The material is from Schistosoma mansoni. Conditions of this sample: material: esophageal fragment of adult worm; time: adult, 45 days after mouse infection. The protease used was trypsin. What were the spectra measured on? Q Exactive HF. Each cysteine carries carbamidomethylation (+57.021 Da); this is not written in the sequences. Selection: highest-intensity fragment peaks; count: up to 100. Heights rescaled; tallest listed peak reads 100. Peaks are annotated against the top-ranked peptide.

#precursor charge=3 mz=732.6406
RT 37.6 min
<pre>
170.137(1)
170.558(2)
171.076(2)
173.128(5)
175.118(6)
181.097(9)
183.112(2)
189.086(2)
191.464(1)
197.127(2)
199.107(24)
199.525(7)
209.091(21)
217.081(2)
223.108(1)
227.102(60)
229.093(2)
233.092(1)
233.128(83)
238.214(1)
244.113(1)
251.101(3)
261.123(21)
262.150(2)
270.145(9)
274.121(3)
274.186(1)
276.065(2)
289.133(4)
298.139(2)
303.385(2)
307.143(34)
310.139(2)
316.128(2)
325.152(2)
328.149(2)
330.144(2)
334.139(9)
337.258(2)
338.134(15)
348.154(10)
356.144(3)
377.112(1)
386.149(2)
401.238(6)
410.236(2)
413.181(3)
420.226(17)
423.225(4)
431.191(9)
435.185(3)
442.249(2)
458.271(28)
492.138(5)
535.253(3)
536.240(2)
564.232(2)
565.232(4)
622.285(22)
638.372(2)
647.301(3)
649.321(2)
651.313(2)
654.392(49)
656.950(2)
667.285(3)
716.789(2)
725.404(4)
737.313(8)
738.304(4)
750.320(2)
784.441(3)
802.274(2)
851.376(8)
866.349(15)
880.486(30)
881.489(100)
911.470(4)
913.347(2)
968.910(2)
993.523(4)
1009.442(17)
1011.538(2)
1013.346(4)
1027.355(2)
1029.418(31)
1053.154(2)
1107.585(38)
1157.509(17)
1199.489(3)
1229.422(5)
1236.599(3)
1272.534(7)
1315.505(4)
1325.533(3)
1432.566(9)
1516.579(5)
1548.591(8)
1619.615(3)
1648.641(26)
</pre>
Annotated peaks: 307.14 -> y2 +CK; 420.23 -> y3 +L; 535.25 -> y4 +D; 622.29 -> y5 +S; 737.31 -> y6 +D; 866.35 -> y7 +E; 1029.42 -> y8 +Y; 1157.51 -> y9 +K; 1272.53 -> y10 +D; 1432.57 -> y11 +C; 716.79 -> y11++; 1648.64 -> y13 +TD; 261.12 -> b2 +PY; 348.15 -> b3 +S; 649.32 -> b6 +TVT; 289.13 -> y2-H2O; 330.14 -> b3-H2O; 431.19 -> b4-H2O; 233.13 -> a2; 377.11 -> int. TDC; 492.14 -> int. TDCD
Best candidate: PYSTVTDCDKYEDSDLCK - 99%
Modified residues: only the fixed ones; Theoretical neutral mass: 2194.9035 Da; Precursor mass error: -1.6 ppm; Explained intensity: 35%; Backbone bonds with an ion: 14 of 17; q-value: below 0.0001; Source protein: Dynein light intermediate chain (A0A3Q0KLQ5); Species: Schistosoma mansoni; Measured neutral mass: 2194.900 Da; Residues the ladder does not order: P1-Y2, T4-V5, C17-K18